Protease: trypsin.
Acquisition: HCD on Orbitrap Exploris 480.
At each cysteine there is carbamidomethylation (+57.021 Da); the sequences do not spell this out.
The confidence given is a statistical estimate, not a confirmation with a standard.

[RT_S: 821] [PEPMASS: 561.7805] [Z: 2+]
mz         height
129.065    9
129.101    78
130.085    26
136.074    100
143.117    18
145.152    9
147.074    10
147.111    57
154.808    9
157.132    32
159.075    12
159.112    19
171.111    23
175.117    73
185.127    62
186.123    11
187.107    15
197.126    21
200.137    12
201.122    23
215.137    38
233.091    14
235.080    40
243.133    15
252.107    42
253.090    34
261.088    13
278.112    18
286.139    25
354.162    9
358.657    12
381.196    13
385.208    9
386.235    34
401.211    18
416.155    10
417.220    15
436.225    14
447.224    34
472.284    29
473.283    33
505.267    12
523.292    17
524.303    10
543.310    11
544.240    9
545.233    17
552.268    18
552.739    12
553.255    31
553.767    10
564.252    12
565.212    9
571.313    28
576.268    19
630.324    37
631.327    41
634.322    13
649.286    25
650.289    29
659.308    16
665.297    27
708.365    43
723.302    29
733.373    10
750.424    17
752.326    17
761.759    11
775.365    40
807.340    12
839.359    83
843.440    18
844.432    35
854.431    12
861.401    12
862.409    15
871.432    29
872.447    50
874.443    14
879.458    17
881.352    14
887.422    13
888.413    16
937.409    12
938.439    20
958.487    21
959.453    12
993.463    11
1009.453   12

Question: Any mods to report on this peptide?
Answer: Yes, modified as follows: oxidation on M7.

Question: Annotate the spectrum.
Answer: {"y1": 175.12, "y5": 417.22, "y6": 564.25, "y7": 665.30, "y8": 752.33, "y9": 839.36, "y10": 938.44, "y11": 1009.45, "b2": 185.13, "y9-CH4SO": 775.37, "a2": 157.13, "parent-NH3 2+": 553.26}

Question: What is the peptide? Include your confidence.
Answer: LAVSSTM[Oxidation]GGGAR
Estimated probability: 0.99

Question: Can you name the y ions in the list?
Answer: y1, y5, y6, y7, y8, y9, y10 and y11.